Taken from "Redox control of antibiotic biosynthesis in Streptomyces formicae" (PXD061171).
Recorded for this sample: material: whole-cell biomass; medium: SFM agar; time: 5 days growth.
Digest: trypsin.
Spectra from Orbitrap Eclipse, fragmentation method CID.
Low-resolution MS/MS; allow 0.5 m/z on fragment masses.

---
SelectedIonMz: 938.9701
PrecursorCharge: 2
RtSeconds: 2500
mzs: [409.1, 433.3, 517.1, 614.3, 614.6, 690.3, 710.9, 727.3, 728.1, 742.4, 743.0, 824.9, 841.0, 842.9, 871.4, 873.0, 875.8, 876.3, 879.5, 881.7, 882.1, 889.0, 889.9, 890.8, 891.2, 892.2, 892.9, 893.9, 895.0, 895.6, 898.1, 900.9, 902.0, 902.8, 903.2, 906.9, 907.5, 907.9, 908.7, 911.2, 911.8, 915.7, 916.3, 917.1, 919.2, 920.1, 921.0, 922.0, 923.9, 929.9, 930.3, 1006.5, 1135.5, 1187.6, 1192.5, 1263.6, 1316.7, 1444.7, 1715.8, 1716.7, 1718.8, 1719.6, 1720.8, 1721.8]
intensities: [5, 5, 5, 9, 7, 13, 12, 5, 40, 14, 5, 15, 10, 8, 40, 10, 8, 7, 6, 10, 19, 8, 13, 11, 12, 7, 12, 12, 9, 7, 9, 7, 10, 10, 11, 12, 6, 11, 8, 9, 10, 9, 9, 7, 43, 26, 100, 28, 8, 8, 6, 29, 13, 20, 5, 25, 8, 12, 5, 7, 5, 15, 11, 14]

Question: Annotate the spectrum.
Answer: 433.3 [b1]; 614.3 [y6]; 690.3 [b4]; 742.4 [y8]; 871.4 [y9]; 929.9 [precursor-H2O++]; 1006.5 [b8]; 1135.5 [b9]; 1187.6 [y13]; 1192.5 [b10]; 1263.6 [b11]; 1316.7 [y14]; 1444.7 [y16]

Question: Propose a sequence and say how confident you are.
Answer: {"(tmtpro)-QGAEGGSDEGAPGVVSR": "confident, 99%"}

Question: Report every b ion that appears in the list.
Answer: b1, b4, b8, b9, b10 and b11.

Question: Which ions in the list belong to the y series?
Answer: y6, y8, y9, y13, y14 and y16.

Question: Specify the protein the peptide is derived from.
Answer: L-cysteine:1D-myo-inositol 2-amino-2-deoxy-alpha-D-glucopyranoside ligase (mshC, A0A291Q4Y0), residues 383 to 399.

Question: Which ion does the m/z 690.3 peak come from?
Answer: That peak, m/z 690.3, is b4: the first 4 residues (QGAE), charge 1+.